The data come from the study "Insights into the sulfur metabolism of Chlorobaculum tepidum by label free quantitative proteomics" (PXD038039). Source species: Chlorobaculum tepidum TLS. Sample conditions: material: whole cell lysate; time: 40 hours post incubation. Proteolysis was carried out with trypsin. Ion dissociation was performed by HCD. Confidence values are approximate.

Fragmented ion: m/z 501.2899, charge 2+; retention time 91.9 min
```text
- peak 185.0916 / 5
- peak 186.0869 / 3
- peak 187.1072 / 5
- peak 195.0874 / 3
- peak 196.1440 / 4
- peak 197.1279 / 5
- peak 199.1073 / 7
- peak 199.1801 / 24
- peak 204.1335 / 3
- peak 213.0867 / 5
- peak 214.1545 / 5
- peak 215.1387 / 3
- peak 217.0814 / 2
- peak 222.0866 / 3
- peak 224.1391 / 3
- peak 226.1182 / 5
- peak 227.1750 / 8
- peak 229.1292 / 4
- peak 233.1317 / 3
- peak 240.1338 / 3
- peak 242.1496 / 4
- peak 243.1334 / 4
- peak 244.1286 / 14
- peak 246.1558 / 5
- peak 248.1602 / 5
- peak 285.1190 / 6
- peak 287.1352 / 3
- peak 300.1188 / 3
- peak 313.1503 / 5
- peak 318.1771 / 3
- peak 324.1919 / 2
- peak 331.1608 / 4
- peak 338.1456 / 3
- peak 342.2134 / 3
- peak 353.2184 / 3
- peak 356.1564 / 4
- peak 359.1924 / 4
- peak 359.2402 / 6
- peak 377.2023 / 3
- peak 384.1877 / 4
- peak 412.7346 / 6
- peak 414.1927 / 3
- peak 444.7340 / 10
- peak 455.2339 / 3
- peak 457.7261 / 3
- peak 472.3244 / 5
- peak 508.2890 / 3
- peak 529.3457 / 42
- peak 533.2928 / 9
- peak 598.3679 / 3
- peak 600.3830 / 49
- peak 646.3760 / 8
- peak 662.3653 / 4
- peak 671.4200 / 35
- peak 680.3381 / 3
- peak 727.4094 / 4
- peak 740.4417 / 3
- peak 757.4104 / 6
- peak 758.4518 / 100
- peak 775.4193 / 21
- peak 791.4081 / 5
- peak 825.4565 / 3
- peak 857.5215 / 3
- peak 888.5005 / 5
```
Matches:
1. SGVSAAGLLAR, probability 99%
Modified residues: none | Formula: C42H76N14O14 | Calculated monoisotopic mass: 1000.5665 Da | Precursor mass error: -1.3 ppm | Explained intensity: 63% | Protein: UDP-N-acetylmuramoylalanine--D-glutamate ligase (murD, Q8KGD2) | Protein positions: 19-29 | Protein's organism: Chlorobaculum tepidum | Precursor neutral mass: 1000.565 Da | Order not shown by the fragments: S1-G2, A10-R11
Marked peaks:
y8 758.4518
y6 600.3830
y5 529.3457
y7 671.4200
LL-CO internal 199.1801
b3 244.1286
LL internal 227.1750
y3 359.2402
b4-H2O 313.1503
y2 246.1558
VS internal 187.1072
y4 472.3244
b3-H2O 226.1182
AGL internal 242.1496
y2-NH3 229.1292
b5-H2O 384.1877
b4 331.1608
y9 857.5215
y8-H2O 740.4417
y3-NH3 342.2134
SAAG internal 287.1352